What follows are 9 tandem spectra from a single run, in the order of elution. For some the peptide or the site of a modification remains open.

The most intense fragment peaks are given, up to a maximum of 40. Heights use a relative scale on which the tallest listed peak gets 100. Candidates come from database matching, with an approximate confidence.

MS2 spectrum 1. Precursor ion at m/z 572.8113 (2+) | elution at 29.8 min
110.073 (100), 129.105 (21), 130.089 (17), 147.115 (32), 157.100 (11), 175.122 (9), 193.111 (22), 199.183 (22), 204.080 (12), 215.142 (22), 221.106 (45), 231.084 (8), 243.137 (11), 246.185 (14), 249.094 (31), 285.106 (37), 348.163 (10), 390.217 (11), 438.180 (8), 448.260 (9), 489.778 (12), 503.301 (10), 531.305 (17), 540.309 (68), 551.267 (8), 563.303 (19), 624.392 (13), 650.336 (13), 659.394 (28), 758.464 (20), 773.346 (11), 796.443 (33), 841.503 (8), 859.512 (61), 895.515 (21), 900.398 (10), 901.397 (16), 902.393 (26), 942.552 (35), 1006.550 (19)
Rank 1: HM[+15.9949]TVGVIGTGR picked at isotope +1 (prob. 0.99)
Modifications: oxidation on M2 | Chemical formula: C47H82N16O15S | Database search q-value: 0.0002
Peaks accounted for:
m/z 110.073: imm. H
m/z 540.309: precursor-CH4SO++
m/z 859.512: y9
m/z 221.106: b2-CH4SO
m/z 285.106: b2
m/z 942.552: y10-CH4SO
m/z 659.394: y7
m/z 758.464: y8
m/z 1006.550: y10
m/z 563.303: precursor-H2O++
m/z 390.217: y4
m/z 503.301: y5
m/z 348.163: int(M[+15.9949]TV)
m/z 175.122: y1
m/z 841.503: y9-H2O

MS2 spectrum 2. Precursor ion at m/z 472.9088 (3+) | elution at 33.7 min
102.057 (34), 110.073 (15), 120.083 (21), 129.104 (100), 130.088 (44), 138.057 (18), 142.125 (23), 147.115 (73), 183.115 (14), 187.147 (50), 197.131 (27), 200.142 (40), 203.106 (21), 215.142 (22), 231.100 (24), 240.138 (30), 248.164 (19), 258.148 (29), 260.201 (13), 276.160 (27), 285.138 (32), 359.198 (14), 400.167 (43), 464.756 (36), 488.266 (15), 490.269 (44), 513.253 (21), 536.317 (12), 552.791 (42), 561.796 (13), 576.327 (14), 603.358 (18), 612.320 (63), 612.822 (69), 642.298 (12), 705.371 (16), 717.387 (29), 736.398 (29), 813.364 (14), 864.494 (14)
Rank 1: FHDLEGNLNQTK picked at isotope +1 (prob. 0.99)
Modifications: none | Chemical formula: C61H94N18O21 | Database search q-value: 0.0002
Peaks accounted for:
m/z 129.104: y1-H2O
m/z 147.115: y1
m/z 130.088: y1-NH3
m/z 490.269: y4
m/z 400.167: b3
m/z 102.057: imm. E
m/z 285.138: b2
m/z 120.083: imm. F
m/z 513.253: b4
m/z 248.164: y2
m/z 603.358: y5
m/z 110.073: imm. H
m/z 813.364: b7
m/z 642.298: b5

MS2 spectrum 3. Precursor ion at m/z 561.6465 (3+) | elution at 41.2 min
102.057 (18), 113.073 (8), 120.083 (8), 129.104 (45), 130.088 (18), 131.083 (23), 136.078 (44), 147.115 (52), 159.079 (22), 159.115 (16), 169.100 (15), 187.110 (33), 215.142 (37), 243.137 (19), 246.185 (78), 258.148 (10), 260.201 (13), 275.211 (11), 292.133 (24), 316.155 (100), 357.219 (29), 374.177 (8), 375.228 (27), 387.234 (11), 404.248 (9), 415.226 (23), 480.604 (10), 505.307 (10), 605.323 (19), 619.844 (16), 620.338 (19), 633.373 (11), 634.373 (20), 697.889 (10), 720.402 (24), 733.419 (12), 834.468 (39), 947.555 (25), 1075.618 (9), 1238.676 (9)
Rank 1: IEPALKDNPVSLEEK picked at isotope +1 (prob. 0.50); else anything else (prob. 0.50)
Peaks accounted for:
m/z 147.115: y1
m/z 215.142: a2
m/z 720.402: y13++
m/z 243.137: b2
m/z 605.323: y5
m/z 130.088: y1-NH3
m/z 258.148: y2-H2O

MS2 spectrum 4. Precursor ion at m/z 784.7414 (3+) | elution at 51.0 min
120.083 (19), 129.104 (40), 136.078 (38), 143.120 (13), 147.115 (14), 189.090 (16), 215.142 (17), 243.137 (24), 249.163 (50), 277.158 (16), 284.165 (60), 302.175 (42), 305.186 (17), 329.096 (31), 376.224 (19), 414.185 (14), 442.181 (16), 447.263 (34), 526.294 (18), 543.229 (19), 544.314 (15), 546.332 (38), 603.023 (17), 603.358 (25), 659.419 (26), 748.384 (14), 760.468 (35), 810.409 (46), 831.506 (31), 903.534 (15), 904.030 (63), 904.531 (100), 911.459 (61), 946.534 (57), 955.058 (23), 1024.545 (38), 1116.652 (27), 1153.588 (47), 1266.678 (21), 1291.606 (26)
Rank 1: EGKIENFDNSTGLDATLVAAASK picked at isotope +1 (prob. 0.85); else anything else (prob. 0.15)
Modifications: none | Chemical formula: C100H163N27O38 | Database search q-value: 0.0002
Peaks accounted for:
m/z 946.534: y10
m/z 129.104: y1-H2O
m/z 546.332: y6
m/z 760.468: y8
m/z 447.263: y5
m/z 831.506: y9
m/z 1116.652: y12
m/z 659.419: y7
m/z 120.083: imm. F
m/z 376.224: y4
m/z 305.186: y3
m/z 147.115: y1

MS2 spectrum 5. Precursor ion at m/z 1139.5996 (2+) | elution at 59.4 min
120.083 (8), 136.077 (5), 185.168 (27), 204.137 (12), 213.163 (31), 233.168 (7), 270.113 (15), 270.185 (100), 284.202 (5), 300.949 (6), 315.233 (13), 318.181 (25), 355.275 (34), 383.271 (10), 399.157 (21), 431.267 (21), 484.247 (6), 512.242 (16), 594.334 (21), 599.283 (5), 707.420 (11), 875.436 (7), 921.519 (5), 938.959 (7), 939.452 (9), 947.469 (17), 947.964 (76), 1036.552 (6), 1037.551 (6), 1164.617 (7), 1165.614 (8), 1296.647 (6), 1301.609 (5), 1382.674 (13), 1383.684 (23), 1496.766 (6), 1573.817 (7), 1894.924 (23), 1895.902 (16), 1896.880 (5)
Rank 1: VIGLPGDEISMQDDVLYLNGK picked at isotope +2 (prob. 0.75); else VIGLPGDEISMQ[+0.9840]DDVLYLNGK picked at isotope +1 (prob. 0.25)
The extra dalton could be deamidation or an isotope peak.
Peaks accounted for, taking the likeliest candidate:
m/z 270.185: b3
m/z 947.964: y17++ isotope
m/z 355.275: a4
m/z 213.163: b2
m/z 185.168: a2
m/z 318.181: y3
m/z 1383.684: y12 isotope
m/z 431.267: y4
m/z 399.157: int(PGDE)
m/z 594.334: y5
m/z 947.469: y17++
m/z 512.242: int(PGDEI)
m/z 270.113: int(PGD)
m/z 1382.674: y12
m/z 204.137: y2
m/z 707.420: y6
m/z 383.271: b4
m/z 1165.614: y10 isotope
m/z 1164.617: y10
m/z 1037.551: y9 isotope
m/z 1036.552: y9
m/z 136.077: imm. Y
m/z 284.202: int(IGL)
m/z 921.519: y8

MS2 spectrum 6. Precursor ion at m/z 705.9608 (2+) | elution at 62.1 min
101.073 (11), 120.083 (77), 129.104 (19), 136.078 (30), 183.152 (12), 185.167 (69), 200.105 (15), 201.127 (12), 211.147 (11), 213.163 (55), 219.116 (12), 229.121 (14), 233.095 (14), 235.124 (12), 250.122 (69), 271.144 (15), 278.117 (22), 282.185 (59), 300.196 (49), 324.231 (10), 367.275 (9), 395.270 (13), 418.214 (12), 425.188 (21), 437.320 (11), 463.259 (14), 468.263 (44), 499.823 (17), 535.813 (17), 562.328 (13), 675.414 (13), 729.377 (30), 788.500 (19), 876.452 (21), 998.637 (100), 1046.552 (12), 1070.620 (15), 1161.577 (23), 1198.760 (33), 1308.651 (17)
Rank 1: IVSLPILLVNTTK (prob. 0.99)
Modifications: none | Chemical formula: C66H119N15O18 | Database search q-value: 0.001
Peaks accounted for:
m/z 998.637: y9
m/z 185.167: a2
m/z 282.185: b3-H2O
m/z 213.163: b2
m/z 300.196: b3
m/z 1198.760: y11
m/z 788.500: y7
m/z 129.104: y1-H2O
m/z 499.823: y9++
m/z 463.259: y4
m/z 562.328: y5
m/z 675.414: y6
m/z 395.270: b4-H2O
m/z 183.152: int(LP-CO)
m/z 201.127: int(SL)
m/z 211.147: int(LP)
m/z 437.320: int(LPIL)
m/z 324.231: int(LPI)

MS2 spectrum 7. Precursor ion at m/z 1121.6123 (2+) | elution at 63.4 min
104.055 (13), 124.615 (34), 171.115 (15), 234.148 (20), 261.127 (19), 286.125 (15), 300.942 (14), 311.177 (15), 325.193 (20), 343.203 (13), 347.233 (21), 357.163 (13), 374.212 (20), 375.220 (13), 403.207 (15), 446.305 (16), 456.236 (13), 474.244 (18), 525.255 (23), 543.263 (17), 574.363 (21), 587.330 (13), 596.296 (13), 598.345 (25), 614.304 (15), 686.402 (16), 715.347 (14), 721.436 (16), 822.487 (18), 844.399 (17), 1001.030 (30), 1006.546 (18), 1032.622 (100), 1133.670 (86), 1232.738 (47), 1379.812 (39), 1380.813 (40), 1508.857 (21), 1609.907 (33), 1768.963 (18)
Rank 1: VAMTASATEFVTPLTFQVLSK picked at isotope +1 (prob. 0.99)
Modifications: none | Chemical formula: C102H165N23O31S | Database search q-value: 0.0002
Peaks accounted for:
m/z 1032.622: y9
m/z 1133.670: y10
m/z 1232.738: y11
m/z 1380.813: y12 isotope
m/z 1379.812: y12
m/z 1609.907: y14
m/z 347.233: y3
m/z 1508.857: y13
m/z 574.363: y5
m/z 234.148: y2
m/z 822.487: y7
m/z 474.244: b5
m/z 844.399: b9-H2O
m/z 543.263: b6-H2O
m/z 446.305: y4
m/z 686.402: int(PLTFQV)
m/z 721.436: y6
m/z 403.207: b4
m/z 614.304: b7-H2O
m/z 171.115: b2
m/z 715.347: b8-H2O
m/z 587.330: int(PLTFQ)
m/z 456.236: b5-H2O
m/z 104.055: imm. M

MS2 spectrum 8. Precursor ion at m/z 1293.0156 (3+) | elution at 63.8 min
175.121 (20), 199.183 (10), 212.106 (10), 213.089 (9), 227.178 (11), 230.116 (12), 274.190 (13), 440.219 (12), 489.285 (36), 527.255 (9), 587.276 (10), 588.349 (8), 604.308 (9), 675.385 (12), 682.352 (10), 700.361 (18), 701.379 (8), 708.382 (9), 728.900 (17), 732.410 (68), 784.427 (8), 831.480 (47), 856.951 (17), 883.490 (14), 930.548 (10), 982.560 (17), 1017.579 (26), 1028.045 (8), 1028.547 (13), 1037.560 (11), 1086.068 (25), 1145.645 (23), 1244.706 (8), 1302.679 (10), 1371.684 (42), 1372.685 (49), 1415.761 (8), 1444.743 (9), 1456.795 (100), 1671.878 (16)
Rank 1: QTIEDIKPDYVIIDSIQTMSQPDVQSVVGSVSQVR picked at isotope +2 (prob. 0.95)
Modifications: none | Chemical formula: C167H276N44O59S | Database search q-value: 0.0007
Peaks accounted for:
m/z 1456.795: y14
m/z 732.410: y7
m/z 831.480: y8
m/z 489.285: y4
m/z 1017.579: y10
m/z 1145.645: y11
m/z 175.121: y1
m/z 700.361: b6
m/z 728.900: y14++
m/z 856.951: b15-H2O++
m/z 1671.878: y16
m/z 1028.547: b18-NH3++
m/z 274.190: y2
m/z 675.385: y6
m/z 230.116: b2
m/z 440.219: int(QPDV)
m/z 227.178: int(II)
m/z 199.183: int(II-CO)
m/z 1302.679: b11
m/z 587.276: b5
m/z 930.548: y9
m/z 212.106: b2-H2O
m/z 682.352: b6-H2O
m/z 213.089: b2-NH3
m/z 527.255: int(PDVQS)
m/z 708.382: b12++
m/z 1415.761: b12
m/z 588.349: y5
m/z 1028.045: b18-H2O++
m/z 1244.706: y12

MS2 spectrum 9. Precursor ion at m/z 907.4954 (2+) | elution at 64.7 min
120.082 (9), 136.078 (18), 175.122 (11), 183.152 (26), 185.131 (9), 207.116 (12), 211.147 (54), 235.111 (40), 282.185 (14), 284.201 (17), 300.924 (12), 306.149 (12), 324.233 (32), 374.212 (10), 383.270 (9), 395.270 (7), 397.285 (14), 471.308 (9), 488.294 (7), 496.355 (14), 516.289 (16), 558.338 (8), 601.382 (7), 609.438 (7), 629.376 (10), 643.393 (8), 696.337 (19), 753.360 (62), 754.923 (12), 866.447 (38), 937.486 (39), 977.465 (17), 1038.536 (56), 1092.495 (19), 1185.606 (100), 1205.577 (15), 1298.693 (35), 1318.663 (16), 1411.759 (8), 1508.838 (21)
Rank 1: YAAPLIFTALGGTFSER (prob. 0.99)
Modifications: none | Chemical formula: C85H128N20O24 | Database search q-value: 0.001
Peaks accounted for:
m/z 1185.606: y11
m/z 753.360: y7
m/z 1038.536: y10
m/z 211.147: int(PL)
m/z 235.111: b2
m/z 937.486: y9
m/z 866.447: y8
m/z 1298.693: y12
m/z 324.233: int(PLI)
m/z 183.152: int(PL-CO)
m/z 1508.838: y14
m/z 696.337: y6
m/z 136.078: imm. Y
m/z 516.289: b5
m/z 282.185: int(APL)
m/z 306.149: b3
m/z 754.923: y14++
m/z 207.116: a2
m/z 175.122: y1
m/z 629.376: b6
m/z 120.082: imm. F
m/z 185.131: int(AL)
m/z 643.393: int(PLIFTA)
m/z 395.270: int(APLI)
m/z 601.382: a6
m/z 488.294: a5

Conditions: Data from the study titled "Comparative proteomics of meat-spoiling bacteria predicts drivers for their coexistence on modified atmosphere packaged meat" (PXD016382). Conditions of this sample: material: bacterial cells; medium: meat simulation medium; time: exponential growth phase. The proteins had been digested by trypsin. The measurements used Q Exactive HF-X as the mass spectrometer and HCD for fragmentation.